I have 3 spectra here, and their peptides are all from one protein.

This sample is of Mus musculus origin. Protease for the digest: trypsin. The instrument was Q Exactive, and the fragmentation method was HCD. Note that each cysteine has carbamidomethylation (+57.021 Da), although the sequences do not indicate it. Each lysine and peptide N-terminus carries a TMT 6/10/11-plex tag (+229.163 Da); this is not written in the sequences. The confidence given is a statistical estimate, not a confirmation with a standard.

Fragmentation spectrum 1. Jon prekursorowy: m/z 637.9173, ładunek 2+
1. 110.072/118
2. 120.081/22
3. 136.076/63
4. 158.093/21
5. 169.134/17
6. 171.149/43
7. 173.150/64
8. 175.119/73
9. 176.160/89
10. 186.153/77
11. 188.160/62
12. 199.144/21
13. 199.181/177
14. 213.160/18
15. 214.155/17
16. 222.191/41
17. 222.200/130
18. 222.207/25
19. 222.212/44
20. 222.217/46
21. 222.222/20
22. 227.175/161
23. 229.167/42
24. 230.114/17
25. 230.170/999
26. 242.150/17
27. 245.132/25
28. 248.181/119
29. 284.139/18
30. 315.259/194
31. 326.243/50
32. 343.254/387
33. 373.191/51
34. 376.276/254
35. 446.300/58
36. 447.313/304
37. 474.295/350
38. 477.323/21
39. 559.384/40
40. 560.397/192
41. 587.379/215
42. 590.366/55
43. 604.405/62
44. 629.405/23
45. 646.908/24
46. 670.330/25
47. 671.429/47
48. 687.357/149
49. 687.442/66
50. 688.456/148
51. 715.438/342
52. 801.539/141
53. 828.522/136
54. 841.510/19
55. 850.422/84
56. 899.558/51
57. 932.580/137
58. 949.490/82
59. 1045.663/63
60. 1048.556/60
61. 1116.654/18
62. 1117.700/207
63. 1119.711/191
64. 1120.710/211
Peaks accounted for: y1 = 376.276 | y2 = 447.313 | y3 = 560.397 | y4 = 688.456 | y5 = 801.539 | y6 = 932.580 | b1 = 343.254 | b2 = 474.295 | b3 = 587.379 | b4 = 715.438 | b5 = 828.522 | b6 = 899.558 | y4-NH3 = 671.429 | a1 = 315.259 | a2 = 446.300 | a3 = 559.384 | a4 = 687.442 | prec-NH3²⁺ = 629.405 | int. LQ-CO = 214.155 | int. LQ = 242.150 | int. ML = 245.132 | int. MLQ = 373.191 | cleaved tag = 230.170
ID: LMLQIAK (confidence 99%)

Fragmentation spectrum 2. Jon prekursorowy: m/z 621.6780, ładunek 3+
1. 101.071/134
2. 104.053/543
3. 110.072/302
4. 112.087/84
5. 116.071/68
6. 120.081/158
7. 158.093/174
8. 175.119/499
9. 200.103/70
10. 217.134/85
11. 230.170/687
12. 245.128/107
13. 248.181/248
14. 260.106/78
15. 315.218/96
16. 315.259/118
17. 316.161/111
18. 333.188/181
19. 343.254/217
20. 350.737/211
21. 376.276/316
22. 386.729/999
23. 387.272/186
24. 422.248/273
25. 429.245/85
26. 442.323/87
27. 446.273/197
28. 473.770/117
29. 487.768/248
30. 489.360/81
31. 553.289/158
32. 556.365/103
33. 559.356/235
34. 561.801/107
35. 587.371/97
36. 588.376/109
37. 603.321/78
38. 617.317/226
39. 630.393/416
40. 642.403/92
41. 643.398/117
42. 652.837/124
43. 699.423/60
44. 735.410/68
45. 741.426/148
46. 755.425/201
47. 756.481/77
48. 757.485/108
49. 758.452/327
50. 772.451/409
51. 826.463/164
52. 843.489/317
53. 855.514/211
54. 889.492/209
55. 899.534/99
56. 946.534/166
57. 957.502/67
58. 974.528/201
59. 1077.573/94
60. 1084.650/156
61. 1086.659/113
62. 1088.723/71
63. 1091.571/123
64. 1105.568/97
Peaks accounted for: y1 = 175.119 | y3 = 333.188 | y4 = 446.273 | y5 = 559.356 | y6 = 630.393 | y7 = 758.452 | y8 = 889.492 | y10 = 1091.571 | b5 = 772.451 | b5²⁺ = 386.729 | b6 = 843.489 | b6²⁺ = 422.248 | b7 = 974.528 | b7²⁺ = 487.768 | b8 = 1105.568 | b8²⁺ = 553.289 | b9²⁺ = 617.317 | b10²⁺ = 652.837 | y1-NH3 = 158.093 | y3-NH3 = 316.161 | y4-NH3 = 429.245 | y7-NH3 = 741.426 | b5-NH3 = 755.425 | b6-NH3 = 826.463 | b7-NH3 = 957.502 | a7 = 946.534 | a8 = 1077.573 | int. QA = 200.103 | int. MQ = 260.106 | imm Q = 101.071 | imm M = 104.053 | imm R-NH3 = 112.087 | cleaved tag = 230.170
ID: RISADAMMQALLGTR (confidence 99%)

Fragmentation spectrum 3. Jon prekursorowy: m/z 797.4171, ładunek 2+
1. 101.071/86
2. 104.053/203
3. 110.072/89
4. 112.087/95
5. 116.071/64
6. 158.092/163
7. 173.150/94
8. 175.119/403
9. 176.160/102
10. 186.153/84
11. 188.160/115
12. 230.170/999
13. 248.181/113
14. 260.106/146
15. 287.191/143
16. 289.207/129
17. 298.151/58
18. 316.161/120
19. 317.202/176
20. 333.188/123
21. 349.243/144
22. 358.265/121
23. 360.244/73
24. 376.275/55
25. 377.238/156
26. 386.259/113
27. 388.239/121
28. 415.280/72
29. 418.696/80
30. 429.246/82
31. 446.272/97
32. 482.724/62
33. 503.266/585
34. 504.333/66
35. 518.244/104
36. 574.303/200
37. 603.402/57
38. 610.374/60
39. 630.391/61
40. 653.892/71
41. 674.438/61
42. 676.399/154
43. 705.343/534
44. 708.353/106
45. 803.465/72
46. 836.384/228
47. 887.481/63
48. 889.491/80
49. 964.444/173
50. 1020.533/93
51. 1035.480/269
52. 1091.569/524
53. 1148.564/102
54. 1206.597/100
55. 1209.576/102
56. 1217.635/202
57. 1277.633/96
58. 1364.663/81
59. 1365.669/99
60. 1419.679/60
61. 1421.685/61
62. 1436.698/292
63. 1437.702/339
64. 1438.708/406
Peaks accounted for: y1 = 175.119 | y3 = 333.188 | y4 = 446.272 | y6 = 630.391 | y8 = 889.491 | y9 = 1020.533 | y10 = 1091.569 | y11 = 1206.597 | y12 = 1277.633 | b1 = 317.202 | b2 = 388.239 | b3 = 503.266 | b4 = 574.303 | b5 = 705.343 | b6 = 836.384 | b7 = 964.444 | b8 = 1035.480 | b9 = 1148.564 | y1-NH3 = 158.092 | y3-NH3 = 316.161 | y4-NH3 = 429.246 | a1 = 289.207 | a2 = 360.244 | int. MQ = 260.106 | imm Q = 101.071 | imm M = 104.053 | imm R-NH3 = 112.087 | cleaved tag = 230.170
ID: SADAMMQALLGTR (confidence 99%)

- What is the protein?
  Troponin I, cardiac muscle (Tnni3, P48787).

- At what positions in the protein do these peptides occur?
  LMLQIAK (53-59), RISADAMMQALLGTR (149-163), SADAMMQALLGTR (151-163).

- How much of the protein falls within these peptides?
  That is 22 of 211 residues, so 10%.